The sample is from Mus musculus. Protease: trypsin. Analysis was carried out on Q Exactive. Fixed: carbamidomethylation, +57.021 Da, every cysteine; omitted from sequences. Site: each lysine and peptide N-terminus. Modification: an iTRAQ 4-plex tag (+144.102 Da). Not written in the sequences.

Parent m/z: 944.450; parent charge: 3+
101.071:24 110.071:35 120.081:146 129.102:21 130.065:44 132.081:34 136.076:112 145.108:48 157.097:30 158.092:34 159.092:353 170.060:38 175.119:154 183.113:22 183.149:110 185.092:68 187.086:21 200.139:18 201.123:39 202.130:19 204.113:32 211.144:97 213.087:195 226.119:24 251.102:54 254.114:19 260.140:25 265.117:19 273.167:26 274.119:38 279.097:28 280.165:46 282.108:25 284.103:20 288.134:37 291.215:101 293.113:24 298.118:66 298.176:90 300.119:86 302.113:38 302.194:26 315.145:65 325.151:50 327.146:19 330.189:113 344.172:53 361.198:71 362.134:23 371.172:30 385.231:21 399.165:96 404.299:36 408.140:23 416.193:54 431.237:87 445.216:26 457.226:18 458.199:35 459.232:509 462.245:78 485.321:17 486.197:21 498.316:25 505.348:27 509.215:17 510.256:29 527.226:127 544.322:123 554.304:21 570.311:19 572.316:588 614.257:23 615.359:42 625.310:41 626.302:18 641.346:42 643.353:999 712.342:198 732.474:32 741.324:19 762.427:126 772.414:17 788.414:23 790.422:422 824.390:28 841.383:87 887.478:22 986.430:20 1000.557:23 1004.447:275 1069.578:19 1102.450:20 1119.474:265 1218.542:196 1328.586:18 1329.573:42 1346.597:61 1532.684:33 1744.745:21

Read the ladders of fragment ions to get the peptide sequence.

The 3+ precursor at m/z 944.450 corresponds to a neutral mass of 2830.328 Da.

y series from the C-terminal end, starting value H2O + H+ (19.018):
y1 175.119: +156.101 = R
y2 361.198: +186.079 = W
y3 462.245: +101.047 = T
y4 625.310: +163.065 = Y
y5 712.342: +87.032 = S
y6 841.383: +129.041 = E
y7 1004.447: +163.064 = Y
y8 1119.474: +115.027 = D
y9 1218.542: +99.068 = V
y10 1346.597: +128.055 = Q
y11 1532.684: +186.087 = W
y13 1744.745: +212.061 = a gap consistent with D + P
Beyond the last y ion, up to the whole peptide (MH+): 1086.59 = an open gap

For the b series, read from the N-terminus and start from a proton (1.007):
b1 202.130: +201.123 = G with the terminal +144.10
b2 330.189: +128.059 = Q
b3 459.232: +129.043 = E
b4 572.316: +113.084 = L/I
b5 643.353: +71.037 = A
b6 790.422: +147.069 = F
b7 887.478: +97.056 = P
b8 1000.557: +113.079 = L/I

Between the cleavages of b 1000.557 and y 1744.745, by the precursor mass: 87.04 = S

These steps get as far as GQELAFPLS{212.061}WQVDYESYTWR, leaving the gaps open. L is written for L/I.

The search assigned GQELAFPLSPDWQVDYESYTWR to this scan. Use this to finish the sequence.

- PD: calculated 212.080, observed 212.061
Its calculated mass is 2830.336 Da, and the precursor gives 2830.328.

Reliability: near certain
Explained peaks: 175.119 y1 | 361.198 y2 | 462.245 y3 | 625.310 y4 | 712.342 y5 | 841.383 y6 | 1004.447 y7 | 1119.474 y8 | 1218.542 y9 | 1346.597 y10 | 1532.684 y11 | 1744.745 y13 | 202.130 b1 | 330.189 b2 | 459.232 b3 | 572.316 b4 | 643.353 b5 | 790.422 b6 | 887.478 b7 | 1000.557 b8 | 158.092 y1-NH3 | 344.172 y2-NH3 | 445.216 y3-NH3 | 986.430 y7-H2O | 1102.450 y8-NH3 | 1328.586 y10-H2O | 1329.573 y10-NH3 | 554.304 b4-H2O | 772.414 b6-H2O | 1069.578 b9-H2O | 302.194 a2 | 431.237 a3 | 544.322 a4 | 615.359 a5 | 762.427 a6 | 157.097 internal-SP-CO | 183.113 internal-LS-H2O | 183.149 internal-PL-CO | 185.092 internal-SP | 201.123 internal-LS | 211.144 internal-PL | 213.087 internal-PD | 251.102 internal-SY | 260.140 internal-TW-CO | 265.117 internal-YT | 274.119 internal-DW-CO | 279.097 internal-DY | 280.165 internal-PLS-H2O | 282.108 internal-SPD-H2O | 288.134 internal-TW | 293.113 internal-YE | 298.176 internal-PLS | 300.119 internal-SPD | 302.113 internal-DW | 315.145 internal-WQ | 399.165 internal-PDW | 408.140 internal-DYE | 486.197 internal-SPDW | 510.256 internal-PLSPD | 527.226 internal-PDWQ | 741.324 internal-PDWQVD | 101.071 Imm-Q | 120.081 Imm-F | 136.076 Imm-Y | 159.092 Imm-W | 145.108 cleaved tag